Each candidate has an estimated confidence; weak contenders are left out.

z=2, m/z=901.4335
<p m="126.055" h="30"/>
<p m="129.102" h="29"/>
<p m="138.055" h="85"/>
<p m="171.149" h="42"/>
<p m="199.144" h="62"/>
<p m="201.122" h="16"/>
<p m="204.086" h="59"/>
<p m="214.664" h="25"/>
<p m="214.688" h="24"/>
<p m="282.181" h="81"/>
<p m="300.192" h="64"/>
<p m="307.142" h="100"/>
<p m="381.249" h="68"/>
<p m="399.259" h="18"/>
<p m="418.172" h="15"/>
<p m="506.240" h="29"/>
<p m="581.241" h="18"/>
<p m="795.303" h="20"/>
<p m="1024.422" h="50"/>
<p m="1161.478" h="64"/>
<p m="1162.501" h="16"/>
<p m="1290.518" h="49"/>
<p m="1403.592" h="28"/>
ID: unknown
Precursor neutral mass: 1800.852 Da

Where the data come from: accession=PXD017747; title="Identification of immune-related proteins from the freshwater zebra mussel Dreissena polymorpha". Organism of origin: Dreissena polymorpha. Proteolytic enzyme: trypsin. Spectrometer: Q Exactive HF.